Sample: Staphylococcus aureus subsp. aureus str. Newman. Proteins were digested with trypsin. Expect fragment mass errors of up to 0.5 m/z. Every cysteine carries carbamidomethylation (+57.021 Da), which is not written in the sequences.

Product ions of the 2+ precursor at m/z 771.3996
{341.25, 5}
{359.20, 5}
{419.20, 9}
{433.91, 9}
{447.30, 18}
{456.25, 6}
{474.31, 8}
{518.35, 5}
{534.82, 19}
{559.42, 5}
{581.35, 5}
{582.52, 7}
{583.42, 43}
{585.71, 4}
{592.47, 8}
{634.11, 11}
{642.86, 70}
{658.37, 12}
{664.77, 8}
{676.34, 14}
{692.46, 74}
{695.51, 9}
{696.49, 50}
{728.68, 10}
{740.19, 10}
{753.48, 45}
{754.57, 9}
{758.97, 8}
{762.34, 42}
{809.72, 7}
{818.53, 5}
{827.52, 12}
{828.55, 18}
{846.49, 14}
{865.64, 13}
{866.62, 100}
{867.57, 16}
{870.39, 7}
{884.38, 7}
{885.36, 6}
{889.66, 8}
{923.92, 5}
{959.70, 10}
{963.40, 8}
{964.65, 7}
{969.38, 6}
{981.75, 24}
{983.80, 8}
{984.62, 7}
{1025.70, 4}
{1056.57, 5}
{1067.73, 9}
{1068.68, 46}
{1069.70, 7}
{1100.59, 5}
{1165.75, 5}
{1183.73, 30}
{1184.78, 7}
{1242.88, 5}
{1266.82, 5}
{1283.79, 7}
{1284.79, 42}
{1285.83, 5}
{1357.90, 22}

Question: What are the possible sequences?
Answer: SAVTDSDGIIK(+8.01)FDR(+10.01)
How sure: secure

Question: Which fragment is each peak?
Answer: 447.30 y3, 583.42 y4, 696.49 y5, 809.72 y6, 866.62 y7, 433.91 y7^2, 981.75 y8, 1068.68 y9, 534.82 y9^2, 1183.73 y10, 592.47 y10^2, 1284.79 y11, 642.86 y11^2, 692.46 y12^2, 359.20 b4, 474.31 b5, 676.34 b7, 846.49 b9, 959.70 b10, 1242.88 b12, 1357.90 b13, 1165.75 y10-H2O, 1266.82 y11-H2O, 634.11 y11-H2O^2, 341.25 b4-H2O, 456.25 b5-H2O, 658.37 b7-H2O, 828.55 b9-H2O, 818.53 a9, 762.34 p-H2O^2, 867.57 y7+i, 1069.70 y9+i, 1184.78 y10+i, 1285.83 y11+i

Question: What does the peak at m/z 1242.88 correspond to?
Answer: The peak at m/z 1242.88 is b12: the first 12 residues (SAVTDSDGIIKF), charge 1+.

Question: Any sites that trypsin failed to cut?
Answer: No.

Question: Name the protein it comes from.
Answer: Tryptophan--tRNA ligase (trpS, P67592), residues 220 to 233.